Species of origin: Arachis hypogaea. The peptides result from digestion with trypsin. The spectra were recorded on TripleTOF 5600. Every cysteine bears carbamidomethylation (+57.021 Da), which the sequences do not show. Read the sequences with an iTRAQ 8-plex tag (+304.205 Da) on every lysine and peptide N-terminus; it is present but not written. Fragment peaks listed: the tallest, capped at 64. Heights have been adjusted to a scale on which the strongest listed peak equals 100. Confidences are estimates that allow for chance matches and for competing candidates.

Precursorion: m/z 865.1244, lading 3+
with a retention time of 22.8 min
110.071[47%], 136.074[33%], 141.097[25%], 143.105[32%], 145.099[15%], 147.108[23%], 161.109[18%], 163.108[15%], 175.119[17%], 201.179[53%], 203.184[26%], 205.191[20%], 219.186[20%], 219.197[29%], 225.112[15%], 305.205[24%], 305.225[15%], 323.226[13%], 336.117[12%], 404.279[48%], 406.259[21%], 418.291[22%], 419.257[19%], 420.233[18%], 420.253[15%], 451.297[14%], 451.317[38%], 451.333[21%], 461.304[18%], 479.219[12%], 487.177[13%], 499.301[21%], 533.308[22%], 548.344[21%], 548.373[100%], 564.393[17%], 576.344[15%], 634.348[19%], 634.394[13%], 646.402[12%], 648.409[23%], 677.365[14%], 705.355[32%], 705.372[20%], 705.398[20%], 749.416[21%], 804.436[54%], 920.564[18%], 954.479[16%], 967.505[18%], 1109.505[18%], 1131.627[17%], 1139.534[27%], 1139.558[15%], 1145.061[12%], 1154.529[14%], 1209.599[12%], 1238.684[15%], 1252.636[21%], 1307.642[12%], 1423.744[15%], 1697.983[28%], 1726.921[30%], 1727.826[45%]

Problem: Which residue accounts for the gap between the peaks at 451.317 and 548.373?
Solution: It works out to 97.056, which fits proline (P) (residue mass 97.053).

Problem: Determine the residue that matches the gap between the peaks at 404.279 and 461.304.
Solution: Taking the difference yields 57.025, in agreement with glycine (G), residue mass 57.021.

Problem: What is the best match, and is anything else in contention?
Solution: VGDEVYGDINENALDHPK
Reliability: 99%

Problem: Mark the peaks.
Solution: 548.373 [y2], 804.436 [b5], 404.279 [b1], 110.071 [imm H], 451.317 [y1], 136.074 [imm Y], 1252.636 [b9], 548.344 [a3], 705.372 [b4], 967.505 [b6], 461.304 [b2], 1139.558 [b8], 336.117 [int. YGD]

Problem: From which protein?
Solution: Enoyl reductase (ER) domain-containing protein (Ahy_B06g085054, A0A444YTE4), residues 92 to 109.

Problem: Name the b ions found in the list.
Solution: b1, b2, b4, b5, b6, b8 and b9.